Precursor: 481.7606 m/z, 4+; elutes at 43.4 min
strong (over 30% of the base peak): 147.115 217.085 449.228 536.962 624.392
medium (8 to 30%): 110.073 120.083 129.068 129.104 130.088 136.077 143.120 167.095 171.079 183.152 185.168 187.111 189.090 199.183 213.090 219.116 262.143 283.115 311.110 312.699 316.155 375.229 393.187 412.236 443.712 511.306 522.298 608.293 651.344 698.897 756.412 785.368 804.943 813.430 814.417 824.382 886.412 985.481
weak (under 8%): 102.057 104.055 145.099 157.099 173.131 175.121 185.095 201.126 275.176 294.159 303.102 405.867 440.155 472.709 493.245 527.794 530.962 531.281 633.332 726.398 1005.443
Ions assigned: 217.085 [b2]; 536.962 [y14^3+]; 624.392 [y5]; 147.115 [y1]; 756.412 [y13^2+]; 511.306 [y4]; 698.897 [y12^2+]; 189.090 [a2]; 129.104 [y1-H2O]; 412.236 [y3]; 130.088 [y1-NH3]; 804.943 [y14^2+]; 120.083 [Imm-F]; 110.073 [Imm-H]; 213.090 [internal-PD]; 316.155 [b3]; 985.481 [b9]; 312.699 [y5^2+]; 185.095 [internal-PD-CO]; 201.126 [y2-NH3]; 493.245 [b9^2+]; 294.159 [internal-VH(+57.02)]
Assignment: TDVPDFRPGDTVIVH(+57.02)AK
Probability: 65%
Precursor neutral mass: 1923.013 Da

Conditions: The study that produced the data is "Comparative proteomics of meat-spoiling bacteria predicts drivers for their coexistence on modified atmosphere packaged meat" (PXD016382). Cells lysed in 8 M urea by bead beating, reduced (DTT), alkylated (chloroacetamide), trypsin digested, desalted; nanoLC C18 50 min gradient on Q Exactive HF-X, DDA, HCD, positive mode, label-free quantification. Sample conditions: material: bacterial cells; medium: meat simulation medium; time: exponential growth phase. Digest: trypsin. The peptide ions were fragmented by HCD; the mass spectrometer was Q Exactive HF-X.